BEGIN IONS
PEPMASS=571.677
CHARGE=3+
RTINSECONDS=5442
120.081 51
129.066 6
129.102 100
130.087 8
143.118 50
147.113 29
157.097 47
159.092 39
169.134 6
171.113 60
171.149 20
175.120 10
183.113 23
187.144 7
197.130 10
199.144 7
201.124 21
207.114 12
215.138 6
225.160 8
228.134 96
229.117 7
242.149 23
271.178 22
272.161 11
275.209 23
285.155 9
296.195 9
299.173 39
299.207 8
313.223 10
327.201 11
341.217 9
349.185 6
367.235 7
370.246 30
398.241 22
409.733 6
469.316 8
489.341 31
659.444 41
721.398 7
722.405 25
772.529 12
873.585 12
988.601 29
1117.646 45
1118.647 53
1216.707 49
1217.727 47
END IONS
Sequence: VGLGAVVEDTLGITLKK
Confidence in the match: 99%
Mods: none
Neutral mass: 1712.009 Da
Order taken from the database: V1-G2, L3-G4, G12-I13, T14-L15
Assignments: 129.102 (a2) | 130.087 (y1-NH3) | 147.113 (y1) | 157.097 (b2) | 228.134 (internal GLG) | 242.149 (internal LGA) | 272.161 (internal TLG) | 275.209 (y2) | 299.173 (internal GLGA) | 299.207 (a4) | 327.201 (b4) | 341.217 (internal LGAV) | 370.246 (a5) | 398.241 (b5) | 489.341 (y4) | 659.444 (y6) | 772.529 (y7) | 873.585 (y8) | 988.601 (y9) | 1117.646 (y10) | 1118.647 (y10 isotope) | 1216.707 (y11)

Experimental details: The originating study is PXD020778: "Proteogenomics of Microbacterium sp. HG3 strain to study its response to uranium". This one is from Microbacterium sp. Conditions of this sample: strain: HG3. Digestion enzyme: trypsin. MS/MS acquired on Q Exactive HF.